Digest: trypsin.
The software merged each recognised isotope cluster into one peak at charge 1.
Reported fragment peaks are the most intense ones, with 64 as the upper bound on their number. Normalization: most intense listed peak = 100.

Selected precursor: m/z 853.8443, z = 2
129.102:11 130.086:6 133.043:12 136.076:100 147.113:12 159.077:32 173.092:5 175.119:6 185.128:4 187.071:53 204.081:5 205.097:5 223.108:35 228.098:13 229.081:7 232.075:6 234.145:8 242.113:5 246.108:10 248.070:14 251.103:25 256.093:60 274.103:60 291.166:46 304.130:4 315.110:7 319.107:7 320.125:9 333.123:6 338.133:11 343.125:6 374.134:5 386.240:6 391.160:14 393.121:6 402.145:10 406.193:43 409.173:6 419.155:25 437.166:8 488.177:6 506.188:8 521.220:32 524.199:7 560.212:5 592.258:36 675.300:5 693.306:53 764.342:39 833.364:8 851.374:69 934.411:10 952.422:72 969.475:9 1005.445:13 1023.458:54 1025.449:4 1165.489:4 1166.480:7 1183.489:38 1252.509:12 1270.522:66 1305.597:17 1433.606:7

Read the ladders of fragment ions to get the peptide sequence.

Taking the precursor at m/z 853.8443 with its charge of 2+, we get a neutral mass of 1705.674 Da.

The y-ion series, read from the C-terminus, with a start of 19.018 (water plus a proton):
y1 147.113: +128.095 = K
y2 234.145: +87.032 = S
y3 291.166: +57.021 = G
y4 406.193: +115.027 = D
y5 521.220: +115.027 = D
y6 592.258: +71.038 = A
y7 693.306: +101.048 = T
y8 764.342: +71.036 = A
y9 851.374: +87.032 = S
y10 952.422: +101.048 = T
y11 1023.458: +71.036 = A
y12 1183.489: +160.031 = C(+57.02)
y13 1270.522: +87.033 = S
From the last y ion to the whole peptide (MH+): 436.16 = a stretch that the mass alone does not identify

For the b series, read from the N-terminus and start from a proton (1.007):
b? 187.071: +186.064 = a gap that fits W, or A + D, or E + G (order open)
b? 274.103: +87.032 = S
b? 437.166: +163.063 = Y
b? 524.199: +87.033 = S

From these steps alone: [gap 186.064]SYSC[+57.0215]ATSATADDGSK.

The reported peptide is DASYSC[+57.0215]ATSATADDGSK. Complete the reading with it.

Gap 186.064 -> DA (186.064)
Its calculated mass is 1705.674 Da, and the precursor gives 1705.674.

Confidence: secure, 99%
Fragment matches: 136.076 = immonium Y, 952.422 = y10, 851.374 = y9, 1270.522 = y13, 256.093 = b3-H2O, 274.103 = b3, 1023.458 = y11, 187.071 = b2, 693.306 = y7, 291.166 = y3, 406.193 = y4, 764.342 = y8, 1183.489 = y12, 592.258 = y6, 223.108 = int(SY-CO), 159.077 = a2, 521.220 = y5, 251.103 = int(SY), 419.155 = b4-H2O, 248.070 = int(SC[+57.0215]), 1005.445 = y11-H2O, 147.113 = y1, 133.043 = immonium C(cam), 1252.509 = y13-H2O, 129.102 = y1-H2O, 338.133 = int(SYS), 246.108 = a3, 934.411 = y10-H2O, 320.125 = int(SYS-H2O), 506.188 = b5-H2O, 833.364 = y9-H2O, 234.145 = y2, 437.166 = b4, 315.110 = int(C[+57.0215]AT-H2O), 319.107 = int(SC[+57.0215]A), 524.199 = b5, 232.075 = int(C[+57.0215]A), 333.123 = int(C[+57.0215]AT), 409.173 = a4, 130.086 = y1-NH3, 173.092 = int(AT), 675.300 = y7-H2O, 204.081 = int(C[+57.0215]A-CO), 1165.489 = y12-H2O